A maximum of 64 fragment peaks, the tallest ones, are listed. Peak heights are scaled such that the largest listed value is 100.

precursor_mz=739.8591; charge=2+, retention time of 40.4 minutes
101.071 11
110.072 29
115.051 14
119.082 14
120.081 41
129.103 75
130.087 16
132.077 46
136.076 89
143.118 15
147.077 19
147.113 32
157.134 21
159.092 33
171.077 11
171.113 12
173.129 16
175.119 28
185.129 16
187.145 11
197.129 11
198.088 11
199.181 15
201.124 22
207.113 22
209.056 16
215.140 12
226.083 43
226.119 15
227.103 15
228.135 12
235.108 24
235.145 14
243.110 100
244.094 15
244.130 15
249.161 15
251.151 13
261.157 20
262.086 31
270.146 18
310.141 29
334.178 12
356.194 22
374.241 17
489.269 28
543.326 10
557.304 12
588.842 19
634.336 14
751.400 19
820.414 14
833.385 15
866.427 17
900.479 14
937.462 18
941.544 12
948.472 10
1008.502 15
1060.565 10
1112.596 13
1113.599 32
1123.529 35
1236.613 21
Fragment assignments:
147.113  y1+ +K
261.157  y2+ +N
374.241  y3+ +L
489.269  y4+ +D
751.400  y6+ +YV
866.427  y7+ +D
937.462  y8+ +A
1008.502  y9+ +A
1123.529  y10+ +D
1236.613  y11+ +I
243.110  b2+ +NQ
356.194  b3+ +I
129.103  y1-H2O+
130.087  y1-NH3+
244.130  y2-NH3+
226.083  b2-NH3+
101.071  imm. Q
136.076  imm. Y
Possible sequences:
1. NQIDAADYVDLNK (confident)
Modified residues: none; Formula: C63H99N17O24; Monoisotopic mass: 1477.7049 Da; Stretches of unproven order: N1-Q2, Y8-V9

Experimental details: Digestion enzyme: trypsin. Spectra were acquired by HCD fragmentation; the instrument was Orbitrap Fusion Lumos.